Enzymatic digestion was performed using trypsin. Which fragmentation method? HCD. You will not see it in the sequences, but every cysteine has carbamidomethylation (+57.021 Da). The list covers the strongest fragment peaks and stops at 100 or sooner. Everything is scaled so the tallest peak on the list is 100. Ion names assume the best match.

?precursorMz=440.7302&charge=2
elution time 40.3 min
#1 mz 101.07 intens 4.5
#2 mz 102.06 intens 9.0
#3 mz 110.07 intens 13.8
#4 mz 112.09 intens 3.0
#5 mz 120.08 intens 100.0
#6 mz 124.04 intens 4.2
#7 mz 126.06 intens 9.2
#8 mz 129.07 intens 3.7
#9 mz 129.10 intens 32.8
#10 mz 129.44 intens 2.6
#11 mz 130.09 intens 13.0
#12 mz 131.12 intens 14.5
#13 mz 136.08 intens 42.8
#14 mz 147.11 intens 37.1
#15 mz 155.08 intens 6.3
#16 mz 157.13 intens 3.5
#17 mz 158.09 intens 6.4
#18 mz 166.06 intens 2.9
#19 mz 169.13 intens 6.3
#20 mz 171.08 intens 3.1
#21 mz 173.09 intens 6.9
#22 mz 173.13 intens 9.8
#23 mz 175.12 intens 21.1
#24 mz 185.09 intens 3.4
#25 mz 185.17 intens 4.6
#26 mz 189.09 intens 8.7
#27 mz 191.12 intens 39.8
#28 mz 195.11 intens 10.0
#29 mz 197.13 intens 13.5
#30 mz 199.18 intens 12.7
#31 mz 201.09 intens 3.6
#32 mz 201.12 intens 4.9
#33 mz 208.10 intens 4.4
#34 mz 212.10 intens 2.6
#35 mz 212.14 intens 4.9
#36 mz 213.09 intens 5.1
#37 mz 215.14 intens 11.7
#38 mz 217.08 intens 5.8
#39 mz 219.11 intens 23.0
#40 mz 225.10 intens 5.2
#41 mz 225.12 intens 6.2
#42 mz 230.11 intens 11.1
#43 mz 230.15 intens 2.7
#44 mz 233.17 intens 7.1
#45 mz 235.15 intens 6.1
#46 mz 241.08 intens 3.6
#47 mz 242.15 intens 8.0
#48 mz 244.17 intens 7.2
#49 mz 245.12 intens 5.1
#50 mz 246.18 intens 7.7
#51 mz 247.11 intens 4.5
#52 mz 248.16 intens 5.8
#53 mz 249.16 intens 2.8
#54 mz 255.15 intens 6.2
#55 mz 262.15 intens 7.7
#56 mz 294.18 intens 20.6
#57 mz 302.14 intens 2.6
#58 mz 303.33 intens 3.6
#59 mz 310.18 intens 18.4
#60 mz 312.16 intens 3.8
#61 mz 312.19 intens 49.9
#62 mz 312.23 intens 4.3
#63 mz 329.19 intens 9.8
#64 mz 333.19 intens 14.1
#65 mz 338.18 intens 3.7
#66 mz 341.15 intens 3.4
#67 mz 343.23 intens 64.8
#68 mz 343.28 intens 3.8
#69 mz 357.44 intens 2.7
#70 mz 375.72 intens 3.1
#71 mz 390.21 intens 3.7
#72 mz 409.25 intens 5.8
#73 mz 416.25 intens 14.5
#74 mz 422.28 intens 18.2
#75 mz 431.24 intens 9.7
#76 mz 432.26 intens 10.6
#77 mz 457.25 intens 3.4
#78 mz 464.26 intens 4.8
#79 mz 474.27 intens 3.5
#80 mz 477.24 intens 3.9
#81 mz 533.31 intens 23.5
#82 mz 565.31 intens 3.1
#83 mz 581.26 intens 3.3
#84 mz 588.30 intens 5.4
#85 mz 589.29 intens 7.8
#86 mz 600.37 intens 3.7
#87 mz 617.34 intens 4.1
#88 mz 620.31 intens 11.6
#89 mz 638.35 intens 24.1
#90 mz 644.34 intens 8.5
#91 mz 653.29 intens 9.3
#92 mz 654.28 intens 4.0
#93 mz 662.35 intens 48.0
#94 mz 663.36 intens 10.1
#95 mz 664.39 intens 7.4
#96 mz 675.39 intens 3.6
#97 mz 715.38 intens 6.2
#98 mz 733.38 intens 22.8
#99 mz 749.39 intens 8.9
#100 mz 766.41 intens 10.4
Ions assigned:
- 175.12: y1 +R
- 262.15: y2 +S
- 333.19: y3 +A
- 432.26: y4 +V
- 533.31: y5 +T
- 662.35: y6 +E
- 733.38: y7 +A
- 219.11: b2 +FA
- 158.09: y1-NH3
- 245.12: y2-NH3
- 644.34: y6-H2O
- 715.38: y7-H2O
- 191.12: a2
- 102.06: E immonium
- 112.09: R-NH3 immonium
- 120.08: F immonium
Candidate peptides:
1. FAETVASR (0.99)
Mods: none | Molecular formula: C38H61N11O13 | Precursor error: +0.9 ppm | Explained intensity: 31% | Cleavages seen: 7 of 7 | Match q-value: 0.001 | Observed mass: 879.446 Da | Cleavage: one end was not made by the enzyme | Residues the ladder does not order: none